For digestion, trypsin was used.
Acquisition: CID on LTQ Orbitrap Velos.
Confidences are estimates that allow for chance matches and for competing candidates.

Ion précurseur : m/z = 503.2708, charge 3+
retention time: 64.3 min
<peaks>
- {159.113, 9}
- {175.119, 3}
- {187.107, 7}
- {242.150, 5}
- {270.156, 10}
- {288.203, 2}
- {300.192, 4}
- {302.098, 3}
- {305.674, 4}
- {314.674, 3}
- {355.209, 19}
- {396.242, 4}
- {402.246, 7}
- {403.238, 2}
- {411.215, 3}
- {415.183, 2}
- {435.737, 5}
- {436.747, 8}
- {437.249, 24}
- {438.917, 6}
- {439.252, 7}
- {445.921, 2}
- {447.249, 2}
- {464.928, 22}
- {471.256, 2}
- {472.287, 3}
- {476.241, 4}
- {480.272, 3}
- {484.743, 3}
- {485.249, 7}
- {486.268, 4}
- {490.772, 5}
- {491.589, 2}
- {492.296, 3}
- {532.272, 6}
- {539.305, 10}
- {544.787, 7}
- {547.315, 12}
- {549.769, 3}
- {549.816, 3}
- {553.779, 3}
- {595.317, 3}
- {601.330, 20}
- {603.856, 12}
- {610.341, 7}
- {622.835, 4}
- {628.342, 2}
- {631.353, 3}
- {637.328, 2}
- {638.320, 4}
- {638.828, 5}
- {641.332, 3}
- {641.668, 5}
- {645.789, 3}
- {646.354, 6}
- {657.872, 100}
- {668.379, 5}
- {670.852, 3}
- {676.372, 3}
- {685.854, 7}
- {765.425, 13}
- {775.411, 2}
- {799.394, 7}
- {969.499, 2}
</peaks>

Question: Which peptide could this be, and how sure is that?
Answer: N[Deamidated]GEIIRDVAHNIR - 0.98

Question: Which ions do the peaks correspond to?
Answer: 175.119 [y1], 270.156 [y4++], 288.203 [y2], 302.098 [b3], 305.674 [y5++], 355.209 [y6++], 402.246 [y3], 415.183 [b4], 445.921 [y11+++], 464.928 [y12+++], 485.249 [b9++], 490.772 [y8++], 539.305 [y4], 547.315 [y9++], 553.779 [b10++], 603.856 [y10++], 610.341 [y5], 668.379 [y11++], 799.394 [b7], 969.499 [b9]